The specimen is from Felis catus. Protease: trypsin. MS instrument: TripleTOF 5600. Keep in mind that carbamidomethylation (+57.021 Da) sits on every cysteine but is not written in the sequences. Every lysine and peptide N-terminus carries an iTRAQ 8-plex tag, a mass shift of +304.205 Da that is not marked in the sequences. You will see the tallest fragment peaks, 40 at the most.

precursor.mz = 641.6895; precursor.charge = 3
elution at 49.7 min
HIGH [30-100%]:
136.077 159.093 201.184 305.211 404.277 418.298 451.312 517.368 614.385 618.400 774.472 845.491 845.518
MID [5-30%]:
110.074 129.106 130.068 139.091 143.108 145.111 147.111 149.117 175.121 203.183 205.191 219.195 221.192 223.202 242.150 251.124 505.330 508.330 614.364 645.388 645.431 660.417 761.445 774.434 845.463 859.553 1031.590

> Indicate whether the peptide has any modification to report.
No, nothing to report.

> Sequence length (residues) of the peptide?
A total of 10 residues.

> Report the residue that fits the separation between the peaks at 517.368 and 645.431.
The gap is 128.063, which matches glutamine (Q), residue mass 128.059.

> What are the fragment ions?
y1 451.312
y2 614.385
y3 761.445
b1 404.277
b2 517.368
b3 645.431
b4 774.472
b5 845.491
b6 1031.590
internal LQ 242.150
Imm-Y 136.077
Imm-W 159.093

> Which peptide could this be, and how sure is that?
VLQEAWMFYK
How sure: 0.99
Close rivals: none

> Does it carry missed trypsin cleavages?
Missed sites: 0.

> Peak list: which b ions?
b1, b2, b3, b4, b5 and b6.

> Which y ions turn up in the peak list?
y1, y2 and y3.

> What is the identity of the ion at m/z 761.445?
m/z 761.445 is y3: the last 3 residues (FYK), charge 1+.